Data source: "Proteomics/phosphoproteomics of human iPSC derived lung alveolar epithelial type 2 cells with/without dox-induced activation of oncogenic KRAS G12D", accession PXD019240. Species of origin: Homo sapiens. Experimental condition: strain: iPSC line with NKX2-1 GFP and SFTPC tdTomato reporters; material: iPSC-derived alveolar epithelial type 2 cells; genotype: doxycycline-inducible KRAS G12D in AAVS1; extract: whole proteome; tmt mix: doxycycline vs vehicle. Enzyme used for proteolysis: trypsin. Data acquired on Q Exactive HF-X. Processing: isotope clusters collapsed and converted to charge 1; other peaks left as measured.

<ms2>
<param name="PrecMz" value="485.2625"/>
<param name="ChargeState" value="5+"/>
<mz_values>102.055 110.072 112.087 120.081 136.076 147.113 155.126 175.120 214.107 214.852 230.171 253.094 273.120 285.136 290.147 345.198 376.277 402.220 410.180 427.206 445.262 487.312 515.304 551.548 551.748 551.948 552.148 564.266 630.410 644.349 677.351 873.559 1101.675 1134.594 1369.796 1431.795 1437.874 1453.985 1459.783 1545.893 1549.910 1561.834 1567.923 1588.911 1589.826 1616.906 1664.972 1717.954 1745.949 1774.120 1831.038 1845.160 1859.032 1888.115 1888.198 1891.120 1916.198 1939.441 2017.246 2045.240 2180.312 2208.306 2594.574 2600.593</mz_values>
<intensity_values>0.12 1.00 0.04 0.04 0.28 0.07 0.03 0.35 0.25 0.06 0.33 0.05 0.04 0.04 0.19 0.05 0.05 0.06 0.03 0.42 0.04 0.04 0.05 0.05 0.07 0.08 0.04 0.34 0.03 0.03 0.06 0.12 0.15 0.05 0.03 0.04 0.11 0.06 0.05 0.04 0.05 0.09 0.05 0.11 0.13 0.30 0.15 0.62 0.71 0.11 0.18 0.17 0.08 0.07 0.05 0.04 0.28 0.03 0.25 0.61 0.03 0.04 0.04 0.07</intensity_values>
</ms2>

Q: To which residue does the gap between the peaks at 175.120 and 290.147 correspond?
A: Delta = 115.027; match: aspartate (D) (residue mass 115.027).

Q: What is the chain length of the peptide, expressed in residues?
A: Residues: 16.

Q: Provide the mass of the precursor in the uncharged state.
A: (m/z − 1.00728) × 5 = 2421.276 Da.

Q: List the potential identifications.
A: {"[TMT6plex]-NTAK[TMT6plex]LDRETEELHHDR": "confident, 99%"}

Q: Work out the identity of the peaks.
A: 175.120 [y1+] | 290.147 [y2+] | 427.206 [y3+] | 214.107 [y3++] | 564.266 [y4+] | 677.351 [y5+] | 445.262 [b2+] | 873.559 [b4+] | 1101.675 [b6+] | 1616.906 [b10+] | 1745.949 [b11+] | 1859.032 [b12+] | 273.120 [y2-NH3+] | 410.180 [y3-NH3+] | 1369.796 [b8-NH3+] | 1588.911 [a10+] | 1717.954 [a11+] | 1831.038 [a12+] | 253.094 [internal-HD] | 102.055 [E immonium] | 110.072 [H immonium] | 112.087 [R-NH3 immonium] | 230.171 [whole tag]

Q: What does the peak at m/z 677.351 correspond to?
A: The ion at m/z 677.351 is y5+, corresponding to the last 5 residues (LHHDR), charge 1+.

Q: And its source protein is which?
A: Endothelial differentiation-related factor 1 (EDF1, O60869), residues 57 to 72.